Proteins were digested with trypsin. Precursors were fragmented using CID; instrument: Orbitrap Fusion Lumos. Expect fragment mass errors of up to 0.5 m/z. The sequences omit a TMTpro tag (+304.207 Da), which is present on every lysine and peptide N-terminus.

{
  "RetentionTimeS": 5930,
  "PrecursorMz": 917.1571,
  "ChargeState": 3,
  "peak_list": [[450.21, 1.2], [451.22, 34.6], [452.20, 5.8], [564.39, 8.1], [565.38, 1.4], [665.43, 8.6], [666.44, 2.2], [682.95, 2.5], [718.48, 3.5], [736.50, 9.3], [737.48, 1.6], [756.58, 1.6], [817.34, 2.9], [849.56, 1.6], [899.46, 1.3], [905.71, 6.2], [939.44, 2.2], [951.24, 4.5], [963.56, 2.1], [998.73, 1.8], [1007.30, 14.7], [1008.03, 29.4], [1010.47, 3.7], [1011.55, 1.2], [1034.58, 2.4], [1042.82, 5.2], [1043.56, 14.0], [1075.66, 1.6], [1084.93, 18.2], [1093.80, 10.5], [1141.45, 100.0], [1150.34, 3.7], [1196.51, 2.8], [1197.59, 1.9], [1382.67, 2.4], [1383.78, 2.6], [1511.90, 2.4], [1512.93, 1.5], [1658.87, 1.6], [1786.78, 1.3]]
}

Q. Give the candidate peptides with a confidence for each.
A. YGEDGLAGESVEFQNLATLK [99%]

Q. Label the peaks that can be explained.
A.
y(19)++	1141.45
y(1)	451.22
b(18)-H2O++ or b(18)-NH3++	1084.93
b(16)++	1007.30
b(18)++	1093.80
y(4)	736.50
y(3)	665.43
y(2)	564.39
y(1) M+1	452.20
b(15)++	951.24
b(19)++	1150.34
b(7)	1010.47
y(4)-H2O	718.48
b(9)	1196.51
b(11) M+1	1383.78
b(11)-H2O++	682.95
b(11)	1382.67
b(6)	939.44
y(3) M+1	666.44
y(6)	963.56
b(9) M+1	1197.59
y(5)	849.56
y(4) M+1	737.48
y(2) M+1	565.38
b(14)	1786.78
b(7) M+1	1011.55

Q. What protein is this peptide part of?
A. DNA-directed RNA polymerase II subunit RPB1 (Polr2a, P08775), residues 891 to 910.